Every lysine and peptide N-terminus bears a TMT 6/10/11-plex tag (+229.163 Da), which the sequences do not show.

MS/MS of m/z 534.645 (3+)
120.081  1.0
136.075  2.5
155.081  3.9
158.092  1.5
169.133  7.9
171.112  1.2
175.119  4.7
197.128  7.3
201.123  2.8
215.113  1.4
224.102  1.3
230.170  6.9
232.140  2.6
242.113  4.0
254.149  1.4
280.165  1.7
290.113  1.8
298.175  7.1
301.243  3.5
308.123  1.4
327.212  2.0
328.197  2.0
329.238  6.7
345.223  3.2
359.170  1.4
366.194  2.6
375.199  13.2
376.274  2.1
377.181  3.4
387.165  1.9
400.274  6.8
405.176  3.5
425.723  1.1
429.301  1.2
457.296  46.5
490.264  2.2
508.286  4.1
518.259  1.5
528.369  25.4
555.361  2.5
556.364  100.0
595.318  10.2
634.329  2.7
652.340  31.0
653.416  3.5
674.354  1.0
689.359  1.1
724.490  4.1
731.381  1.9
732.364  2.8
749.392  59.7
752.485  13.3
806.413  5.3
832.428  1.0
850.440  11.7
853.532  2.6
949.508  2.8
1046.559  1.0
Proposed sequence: VAGVPVTPGSYLGR (0.99)
Modified residues: only the fixed ones
Monoisotopic mass: 1600.9140 Da
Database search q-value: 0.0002
Neutral mass: 1600.913 Da
Residues whose order the peaks leave open: none
Annotation:
136.075 → imm(Y)
155.081 → internal-PG
158.092 → y1-NH3+
169.133 → internal-VP-CO
171.112 → internal-LG
175.119 → y1+
197.128 → internal-VP
201.123 → internal-VT
215.113 → y2-NH3+
224.102 → internal-PGS-H2O
230.170 → intact tag
232.140 → y2+
242.113 → internal-PGS
254.149 → internal-GVP
280.165 → internal-PVT-H2O
290.113 → internal-GSY-H2O
298.175 → internal-PVT
301.243 → a1+
308.123 → internal-GSY
327.212 → y3-H2O+
328.197 → y3-NH3+
329.238 → b1+
345.223 → y3+
366.194 → y7-H2O++
375.199 → y7++
400.274 → b2+
405.176 → internal-PGSY
425.723 → y8++
429.301 → a3+
457.296 → b3+
508.286 → y4+
518.259 → internal-PGSYL
528.369 → a4+
556.364 → b4+
595.318 → y5+
634.329 → y6-H2O+
652.340 → y6+
653.416 → b5+
724.490 → a6+
731.381 → y7-H2O+
732.364 → y7-NH3+
749.392 → y7+
752.485 → b6+
832.428 → y8-H2O+
850.440 → y8+
853.532 → b7+
949.508 → y9+
1046.559 → y10+

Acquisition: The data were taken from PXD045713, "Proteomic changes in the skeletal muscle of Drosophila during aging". The biological source of the sample is Drosophila melanogaster. Experimental condition: run type: fraction series; strain: w1118; material: thorax (skeletal muscle), male; mixed conditions: age 1 week and 8 weeks; fraction: 2. Cleaved with trypsin. How were the spectra acquired? On Orbitrap Fusion, using HCD.